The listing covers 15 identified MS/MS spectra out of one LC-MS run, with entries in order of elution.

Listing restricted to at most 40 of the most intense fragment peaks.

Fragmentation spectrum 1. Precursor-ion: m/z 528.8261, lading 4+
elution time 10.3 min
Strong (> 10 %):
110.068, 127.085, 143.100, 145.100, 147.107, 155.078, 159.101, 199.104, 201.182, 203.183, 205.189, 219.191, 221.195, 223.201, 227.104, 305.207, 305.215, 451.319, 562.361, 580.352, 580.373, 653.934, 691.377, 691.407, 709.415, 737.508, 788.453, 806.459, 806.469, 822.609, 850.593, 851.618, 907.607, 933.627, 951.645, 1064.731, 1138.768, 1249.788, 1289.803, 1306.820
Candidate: (+304.21)-K(+304.21)ITIGQGPEEK(+304.21)
Est. probability: 99%
Modified residues: an iTRAQ 8-plex tag on the N-terminus, an iTRAQ 8-plex tag on K1 and an iTRAQ 8-plex tag on K11
Explained intensity: 52%
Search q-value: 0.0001
Neutral mass: 2111.275 Da
Peaks accounted for: [(227.104, "int. PE"), (305.215, "intact tag"), (451.319, "y1"), (562.361, "y2-H2O"), (580.352, "y2"), (709.415, "y3"), (737.508, "b1"), (788.453, "y4-H2O"), (806.459, "y4"), (822.609, "a2"), (850.593, "b2"), (933.627, "b3-H2O"), (951.645, "b3"), (1064.731, "b4"), (1249.788, "b6"), (1289.803, "b7-NH3"), (1306.820, "b7")]

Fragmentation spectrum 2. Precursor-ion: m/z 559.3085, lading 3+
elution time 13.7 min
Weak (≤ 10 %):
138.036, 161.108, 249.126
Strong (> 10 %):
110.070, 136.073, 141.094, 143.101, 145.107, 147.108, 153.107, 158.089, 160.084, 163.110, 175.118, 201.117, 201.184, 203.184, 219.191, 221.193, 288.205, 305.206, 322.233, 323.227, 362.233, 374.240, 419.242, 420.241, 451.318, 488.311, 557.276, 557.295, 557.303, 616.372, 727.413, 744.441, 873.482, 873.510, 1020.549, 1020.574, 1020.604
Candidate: (+304.21)-DHVFEQQTVLR
Est. probability: 99%
Modified residues: an iTRAQ 8-plex tag on the N-terminus
Explained intensity: 42%
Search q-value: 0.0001
Neutral mass: 1674.904 Da
Peaks accounted for: [(110.070, "imm H"), (158.089, "y1-NH3"), (175.118, "y1"), (288.205, "y2"), (420.241, "b1"), (488.311, "y4"), (557.295, "b2"), (616.372, "y5"), (727.413, "y6-NH3"), (744.441, "y6"), (873.482, "y7"), (1020.549, "y8")]

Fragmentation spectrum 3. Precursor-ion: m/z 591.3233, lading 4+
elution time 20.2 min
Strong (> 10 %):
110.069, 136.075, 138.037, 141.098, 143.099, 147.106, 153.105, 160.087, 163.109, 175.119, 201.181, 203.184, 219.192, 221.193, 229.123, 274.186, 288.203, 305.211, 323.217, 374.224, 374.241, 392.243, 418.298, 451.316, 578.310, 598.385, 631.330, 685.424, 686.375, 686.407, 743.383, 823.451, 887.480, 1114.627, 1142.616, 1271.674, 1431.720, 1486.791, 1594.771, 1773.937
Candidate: (+304.21)-SPPVIDAADLQQHPEATLR
Est. probability: 90%
Modified residues: an iTRAQ 8-plex tag on the N-terminus
Explained intensity: 33%
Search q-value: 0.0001
From protein: FAM86 N-terminal domain-containing protein (Ahy_B06g081092, A0A444YK47)
Neutral mass: 2361.264 Da
Peaks accounted for: [(110.069, "imm H"), (175.119, "y1"), (288.203, "y2"), (305.211, "intact tag"), (392.243, "b1"), (685.424, "b4"), (686.375, "y6"), (823.451, "y7"), (887.480, "b14²⁺"), (1431.720, "y13-H2O"), (1773.937, "b14")]

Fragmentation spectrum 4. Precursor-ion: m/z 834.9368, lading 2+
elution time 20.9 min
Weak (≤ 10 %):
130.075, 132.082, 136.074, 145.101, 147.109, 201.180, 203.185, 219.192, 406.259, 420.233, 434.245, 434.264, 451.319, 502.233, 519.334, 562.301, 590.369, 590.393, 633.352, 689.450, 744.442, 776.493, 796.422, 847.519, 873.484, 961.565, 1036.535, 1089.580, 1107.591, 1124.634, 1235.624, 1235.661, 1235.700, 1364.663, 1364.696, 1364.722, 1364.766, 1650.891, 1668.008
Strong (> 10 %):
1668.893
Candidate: (+304.21)-EQAYESIQQLR
Est. probability: 90%
Modified residues: an iTRAQ 8-plex tag on the N-terminus
Explained intensity: 57%
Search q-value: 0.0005
Neutral mass: 1667.859 Da
Peaks accounted for: [(136.074, "imm Y"), (406.259, "a1"), (434.264, "b1"), (633.352, "b3"), (744.442, "y6"), (796.422, "b4"), (873.484, "y7"), (1036.535, "y8"), (1089.580, "y9-H2O"), (1107.591, "y9"), (1235.624, "y10"), (1364.663, "b9-NH3"), (1668.893, "precursor")]

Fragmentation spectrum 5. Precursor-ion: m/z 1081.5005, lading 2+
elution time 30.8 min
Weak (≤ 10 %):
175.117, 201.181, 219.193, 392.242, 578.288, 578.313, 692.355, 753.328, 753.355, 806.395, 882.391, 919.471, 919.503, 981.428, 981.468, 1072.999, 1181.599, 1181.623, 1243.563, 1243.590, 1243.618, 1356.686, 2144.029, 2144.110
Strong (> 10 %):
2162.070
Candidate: (+304.21)-SADNNLYVVEGMQFDR
Est. probability: 99%
Modified residues: an iTRAQ 8-plex tag on the N-terminus
Explained intensity: 19%
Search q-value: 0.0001
Neutral mass: 2160.986 Da
Peaks accounted for: [(175.117, "y1"), (392.242, "b1"), (578.313, "b3"), (692.355, "b4"), (753.328, "y6"), (806.395, "b5"), (882.391, "y7"), (919.471, "b6"), (981.428, "y8"), (1072.999, "precursor-NH3²⁺"), (1181.599, "b8"), (1243.590, "y10"), (1356.686, "y11")]

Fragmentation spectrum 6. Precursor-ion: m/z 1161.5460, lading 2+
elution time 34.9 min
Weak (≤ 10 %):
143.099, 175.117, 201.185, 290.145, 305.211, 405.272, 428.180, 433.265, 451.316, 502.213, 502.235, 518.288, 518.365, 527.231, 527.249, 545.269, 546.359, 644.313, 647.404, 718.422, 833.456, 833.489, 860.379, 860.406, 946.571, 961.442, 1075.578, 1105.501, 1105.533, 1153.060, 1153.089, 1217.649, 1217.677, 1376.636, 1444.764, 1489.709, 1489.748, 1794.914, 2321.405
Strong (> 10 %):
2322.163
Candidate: (+304.21)-QLTADLEAAGSTPFNPDDR
Est. probability: 99%
Modified residues: an iTRAQ 8-plex tag on the N-terminus
Explained intensity: 77%
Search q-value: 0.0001
Neutral mass: 2321.077 Da
Peaks accounted for: [(175.117, "y1"), (290.145, "y2"), (305.211, "intact tag"), (405.272, "a1"), (433.265, "b1"), (502.235, "y4"), (518.365, "a2"), (546.359, "b2"), (647.404, "b3"), (833.456, "b5"), (860.379, "y7"), (961.442, "y8"), (1075.578, "b7"), (1105.501, "y10"), (1153.060, "precursor-NH3²⁺"), (1217.677, "b9"), (1444.764, "b12-H2O"), (1489.709, "y14"), (2322.163, "precursor")]

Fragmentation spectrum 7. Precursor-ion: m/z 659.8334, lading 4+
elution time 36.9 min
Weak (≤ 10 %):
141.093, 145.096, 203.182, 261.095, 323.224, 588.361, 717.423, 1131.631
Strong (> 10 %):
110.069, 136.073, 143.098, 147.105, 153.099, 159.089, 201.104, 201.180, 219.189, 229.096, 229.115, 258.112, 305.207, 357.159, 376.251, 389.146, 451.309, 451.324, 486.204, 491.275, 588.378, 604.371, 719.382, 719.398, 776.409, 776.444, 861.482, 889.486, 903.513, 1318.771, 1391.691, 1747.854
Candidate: (+304.21)-ADIDGLPMQEMVEWEHK(+304.21)
Est. probability: 99%
Modified residues: an iTRAQ 8-plex tag on the N-terminus and an iTRAQ 8-plex tag on K17
Explained intensity: 55%
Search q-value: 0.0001
From protein: IAA-amino acid hydrolase ILR1-like (DS421_19g640710, A0A6B9V3R0)
Neutral mass: 2635.304 Da
Peaks accounted for: [(110.069, "imm H"), (159.089, "imm W"), (357.159, "int. PMQ"), (376.251, "b1"), (451.324, "y1"), (486.204, "int. PMQE"), (491.275, "b2"), (588.378, "y2"), (604.371, "b3"), (717.423, "y3"), (719.382, "b4"), (776.409, "b5"), (889.486, "b6"), (903.513, "y4"), (1131.631, "y6"), (1391.691, "y8"), (1747.854, "y11")]

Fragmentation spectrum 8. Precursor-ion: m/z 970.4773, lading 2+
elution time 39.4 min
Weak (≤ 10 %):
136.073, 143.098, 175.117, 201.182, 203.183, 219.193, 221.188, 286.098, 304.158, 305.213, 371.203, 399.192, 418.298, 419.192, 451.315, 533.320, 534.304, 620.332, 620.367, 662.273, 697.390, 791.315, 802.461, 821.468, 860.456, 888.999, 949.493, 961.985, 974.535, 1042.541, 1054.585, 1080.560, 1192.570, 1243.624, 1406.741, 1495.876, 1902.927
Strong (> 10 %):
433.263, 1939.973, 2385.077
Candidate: (+304.21)-QTYYLSMEFLQGR
Est. probability: 90%
Modified residues: an iTRAQ 8-plex tag on the N-terminus
Explained intensity: 15%
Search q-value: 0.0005
Neutral mass: 1938.940 Da
Peaks accounted for: [(136.073, "imm Y"), (175.117, "y1"), (305.213, "intact tag"), (620.367, "y5"), (697.390, "b3"), (860.456, "b4"), (961.985, "precursor-NH3²⁺"), (1042.541, "b6-H2O"), (1080.560, "y9"), (1243.624, "y10")]

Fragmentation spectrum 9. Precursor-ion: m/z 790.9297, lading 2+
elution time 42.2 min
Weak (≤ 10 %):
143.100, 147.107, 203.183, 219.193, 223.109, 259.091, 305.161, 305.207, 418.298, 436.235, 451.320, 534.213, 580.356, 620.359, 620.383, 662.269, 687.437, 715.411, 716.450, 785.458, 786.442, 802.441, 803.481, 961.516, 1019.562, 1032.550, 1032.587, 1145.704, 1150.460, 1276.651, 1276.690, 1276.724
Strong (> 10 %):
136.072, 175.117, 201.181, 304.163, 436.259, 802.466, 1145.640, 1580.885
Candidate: (+304.21)-MLATEVTGLWR
Est. probability: 90%
Modified residues: an iTRAQ 8-plex tag on the N-terminus
Explained intensity: 42%
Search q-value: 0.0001
Neutral mass: 1579.845 Da
Peaks accounted for: [(175.117, "y1"), (436.259, "b1"), (620.383, "b3"), (961.516, "y8"), (1032.550, "y9"), (1032.587, "b7-H2O"), (1145.640, "y10"), (1580.885, "precursor")]

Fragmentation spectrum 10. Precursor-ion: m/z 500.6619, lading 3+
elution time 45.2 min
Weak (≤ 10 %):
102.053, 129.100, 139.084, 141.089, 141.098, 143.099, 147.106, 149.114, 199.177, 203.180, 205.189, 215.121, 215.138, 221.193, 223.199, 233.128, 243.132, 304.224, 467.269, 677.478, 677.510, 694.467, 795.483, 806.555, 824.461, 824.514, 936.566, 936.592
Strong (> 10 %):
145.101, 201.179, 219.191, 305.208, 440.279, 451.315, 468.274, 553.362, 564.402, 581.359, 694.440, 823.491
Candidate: (+304.21)-YLLELLK(+304.21)
Est. probability: 99%
Modified residues: an iTRAQ 8-plex tag on the N-terminus and an iTRAQ 8-plex tag on K7
Explained intensity: 69%
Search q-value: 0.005
Neutral mass: 1498.964 Da
Peaks accounted for: [(215.138, "int. LE-CO"), (243.132, "int. LE"), (440.279, "a1"), (451.315, "y1"), (468.274, "b1"), (553.362, "a2"), (564.402, "y2"), (581.359, "b2"), (677.478, "y3"), (694.440, "b3"), (795.483, "a4"), (823.491, "b4"), (936.566, "b5")]

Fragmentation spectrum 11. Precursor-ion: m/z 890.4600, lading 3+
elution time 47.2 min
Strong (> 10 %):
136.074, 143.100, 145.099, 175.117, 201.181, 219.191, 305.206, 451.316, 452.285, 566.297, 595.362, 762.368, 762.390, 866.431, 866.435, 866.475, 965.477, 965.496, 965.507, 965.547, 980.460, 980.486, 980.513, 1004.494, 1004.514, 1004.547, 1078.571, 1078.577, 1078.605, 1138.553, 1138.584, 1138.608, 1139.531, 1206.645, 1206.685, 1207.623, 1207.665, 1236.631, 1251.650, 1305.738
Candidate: (+304.21)-FGNQDVIAGVILGTGTNAAYVER
Est. probability: 90%
Modified residues: an iTRAQ 8-plex tag on the N-terminus
Explained intensity: 28%
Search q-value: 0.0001
Neutral mass: 2668.358 Da
Peaks accounted for: [(136.074, "imm Y"), (175.117, "y1"), (452.285, "b1"), (566.297, "y4"), (866.431, "b5"), (965.496, "b6"), (980.486, "y9"), (1078.577, "b7"), (1138.553, "y11"), (1206.645, "b9"), (1251.650, "y12")]

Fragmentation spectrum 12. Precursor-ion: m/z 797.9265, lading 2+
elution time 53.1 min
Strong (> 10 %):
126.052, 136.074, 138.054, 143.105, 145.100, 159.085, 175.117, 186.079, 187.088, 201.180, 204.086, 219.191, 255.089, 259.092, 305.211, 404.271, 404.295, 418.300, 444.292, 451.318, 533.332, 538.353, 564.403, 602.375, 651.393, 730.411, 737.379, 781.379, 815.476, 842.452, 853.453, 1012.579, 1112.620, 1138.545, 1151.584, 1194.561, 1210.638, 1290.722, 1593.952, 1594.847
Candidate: (+304.21)-SMVDWLDAVVR
Est. probability: 90%
Modified residues: an iTRAQ 8-plex tag on the N-terminus
Explained intensity: 20%
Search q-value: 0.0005
Neutral mass: 1593.838 Da
Peaks accounted for: [(175.117, "y1"), (305.211, "intact tag"), (444.292, "y4"), (737.379, "b4"), (1151.584, "b7"), (1594.847, "precursor")]

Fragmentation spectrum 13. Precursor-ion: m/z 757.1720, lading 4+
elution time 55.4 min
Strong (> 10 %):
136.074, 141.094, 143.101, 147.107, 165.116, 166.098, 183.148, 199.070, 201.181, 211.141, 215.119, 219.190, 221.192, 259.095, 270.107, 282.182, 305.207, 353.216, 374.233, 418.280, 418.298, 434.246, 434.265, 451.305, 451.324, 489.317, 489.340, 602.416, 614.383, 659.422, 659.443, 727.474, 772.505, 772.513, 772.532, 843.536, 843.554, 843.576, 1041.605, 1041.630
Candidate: (+304.21)-LALGLAESVSQSTPIAAAANELYK(+304.21)
Est. probability: 90%
Modified residues: an iTRAQ 8-plex tag on the N-terminus and an iTRAQ 8-plex tag on K24
Explained intensity: 45%
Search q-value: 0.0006
From protein: Glyoxylate/succinic semialdehyde reductase (Ahy_A08g038966, A0A445BUV7)
Neutral mass: 3024.659 Da
Peaks accounted for: [(136.074, "imm Y"), (282.182, "int. PIA"), (418.298, "b1"), (451.324, "y1"), (489.340, "b2"), (602.416, "b3"), (614.383, "y2"), (659.443, "b4"), (727.474, "y3"), (772.532, "b5"), (843.554, "b6"), (1041.605, "y6"), (1041.630, "b8-H2O")]

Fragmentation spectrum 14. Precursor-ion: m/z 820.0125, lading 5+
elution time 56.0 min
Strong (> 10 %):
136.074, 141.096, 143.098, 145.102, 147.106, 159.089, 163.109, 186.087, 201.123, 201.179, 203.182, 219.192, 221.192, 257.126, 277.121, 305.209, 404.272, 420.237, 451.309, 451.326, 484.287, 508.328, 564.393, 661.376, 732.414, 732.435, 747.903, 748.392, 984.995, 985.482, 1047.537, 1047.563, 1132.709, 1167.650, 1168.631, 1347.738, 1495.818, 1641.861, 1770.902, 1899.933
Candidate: (+304.21)-DK(+304.21)DAEPTEFEESIGQALFDLENTNTELK(+304.21)
Est. probability: 85%
Lower-ranked matches: (+304.21)-DK(+304.21)DAEPTEFEESVGQALFDLENTNQDLK(+304.21) isolated at M+1 (prob. 5%)
Modified residues: an iTRAQ 8-plex tag on the N-terminus, an iTRAQ 8-plex tag on K2 and an iTRAQ 8-plex tag on K28
Explained intensity: 38%
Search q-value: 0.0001
From protein: 40S ribosomal protein S7 (Ahy_B05g075091, A0A444Z0F7)
Neutral mass: 4095.026 Da
Peaks accounted for for the leading candidate: [(257.126, "int. GQA"), (420.237, "b1"), (451.326, "y1"), (484.287, "b3²⁺"), (564.393, "y2"), (747.903, "b8²⁺"), (984.995, "b12-H2O²⁺"), (985.482, "b12-NH3²⁺"), (1167.650, "b5"), (1347.738, "b7-H2O"), (1641.861, "b9"), (1770.902, "b10"), (1899.933, "b11")]

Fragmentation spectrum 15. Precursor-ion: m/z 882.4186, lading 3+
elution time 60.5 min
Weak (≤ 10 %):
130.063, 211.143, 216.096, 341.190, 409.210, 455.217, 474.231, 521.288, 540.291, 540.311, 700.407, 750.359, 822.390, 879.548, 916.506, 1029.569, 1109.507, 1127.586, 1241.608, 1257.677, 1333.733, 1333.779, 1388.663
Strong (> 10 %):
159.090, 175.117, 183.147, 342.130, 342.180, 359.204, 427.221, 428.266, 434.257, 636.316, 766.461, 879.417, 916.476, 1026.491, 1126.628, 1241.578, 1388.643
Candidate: (+304.21)-ESDWGFTNFMPLSELLDPSR
Est. probability: 99%
Modified residues: an iTRAQ 8-plex tag on the N-terminus
Explained intensity: 59%
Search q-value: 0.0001
Neutral mass: 2644.234 Da
Peaks accounted for: [(159.090, "imm W"), (175.117, "y1"), (211.143, "int. PL"), (216.096, "int. TN"), (341.190, "y3-H2O"), (342.180, "y3-NH3"), (359.204, "y3"), (427.221, "int. PLSE"), (434.257, "b1"), (474.231, "y4"), (521.288, "b2"), (636.316, "b3"), (700.407, "y6"), (822.390, "b4"), (879.417, "b5"), (916.476, "y8"), (1026.491, "b6"), (1029.569, "y9"), (1241.578, "b8"), (1388.643, "b9")]

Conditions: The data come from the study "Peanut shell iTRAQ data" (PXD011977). Taxon: Arachis hypogaea. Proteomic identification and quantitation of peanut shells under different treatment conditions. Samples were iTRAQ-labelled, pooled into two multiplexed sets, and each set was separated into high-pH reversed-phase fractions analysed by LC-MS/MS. Sample details: run type: fraction series; material: shell; extract: high-pH reversed-phase peptide fraction; itraq channels: mixed treatment conditions. Proteins were subjected to digestion with trypsin. Measurements were performed with TripleTOF 5600 as the instrument.